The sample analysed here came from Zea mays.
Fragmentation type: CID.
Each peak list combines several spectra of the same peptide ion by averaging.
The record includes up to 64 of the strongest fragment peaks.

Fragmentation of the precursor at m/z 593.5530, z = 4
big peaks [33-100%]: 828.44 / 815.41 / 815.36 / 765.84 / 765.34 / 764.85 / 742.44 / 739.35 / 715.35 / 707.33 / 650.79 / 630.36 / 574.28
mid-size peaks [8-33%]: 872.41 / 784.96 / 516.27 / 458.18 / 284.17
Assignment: IPFATVITDLSTC[Carbamidomethyl]HPTWFHK
Certainty: 90%
Theoretical neutral mass: 2370.1831 Da | Order not shown by the fragments: I1-I7, S11-H14, P15-F18, H19-K20
Interpreted peaks:
mz,ion
284.17,y2
516.27,PFATV internal
650.79,y10^2+
707.33,y11^2+
742.44,b7
764.85,y12^2+
765.34,y12^2+ 13C
765.84,y12^2+ 13C2
815.36,y13^2+
815.41,y6